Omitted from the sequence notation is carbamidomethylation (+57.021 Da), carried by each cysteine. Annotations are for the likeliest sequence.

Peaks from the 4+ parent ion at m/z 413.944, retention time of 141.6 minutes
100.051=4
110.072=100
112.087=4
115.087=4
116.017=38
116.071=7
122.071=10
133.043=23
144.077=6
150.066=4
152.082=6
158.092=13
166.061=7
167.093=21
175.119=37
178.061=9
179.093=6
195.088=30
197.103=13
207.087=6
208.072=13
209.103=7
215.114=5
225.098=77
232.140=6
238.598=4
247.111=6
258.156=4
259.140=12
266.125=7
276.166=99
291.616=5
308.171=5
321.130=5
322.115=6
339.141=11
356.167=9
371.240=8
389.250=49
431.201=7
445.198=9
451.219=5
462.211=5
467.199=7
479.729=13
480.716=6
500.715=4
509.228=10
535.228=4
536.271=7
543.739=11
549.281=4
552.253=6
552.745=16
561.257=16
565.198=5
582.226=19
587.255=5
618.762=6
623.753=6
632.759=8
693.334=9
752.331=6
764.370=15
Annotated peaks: 110.072 = immonium H, 112.087 = immonium R-NH3, 133.043 = immonium C(cam), 158.092 = y1-NH3, 167.093 = GH-CO internal, 175.119 = y1, 195.088 = GH internal, 197.103 = a2, 207.087 = b2-H2O, 209.103 = HA internal, 225.098 = b2, 258.156 = y2-H2O, 259.140 = y2-NH3, 266.125 = GHA internal, 276.166 = y2, 291.616 = b5^2, 308.171 = LGH internal, 321.130 = b3-H2O, 322.115 = b3-NH3, 339.141 = b3, 371.240 = y3-H2O, 389.250 = y3, 445.198 = b8^2, 451.219 = y8^2, 467.199 = b4, 479.729 = y9^2, 480.716 = b9^2, 500.715 = b10-NH3^2, 509.228 = b10^2, 536.271 = y10^2, 543.739 = b11-H2O^2, 549.281 = y4, 552.745 = b11^2, 565.198 = b5-NH3, 582.226 = b5, 623.753 = b12-H2O^2, 632.759 = b12^2, 693.334 = y6, 752.331 = b7, 764.370 = y7
Best match: SHNQDLGHAGSCLTR, 99%
PTMs: only the fixed ones; Explained intensity: 78%; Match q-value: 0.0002; Stretches of unproven order: S1-H2

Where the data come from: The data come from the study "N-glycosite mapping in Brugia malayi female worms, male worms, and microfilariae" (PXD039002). Taxon: Brugia malayi. Experimental condition: material: whole worms; time: adult male; treatment: PNGase F deglycosylation in 18O water; extract: total tryptic peptides (no enrichment). The protein sample was treated with trypsin for digestion. MS/MS acquired on Q Exactive.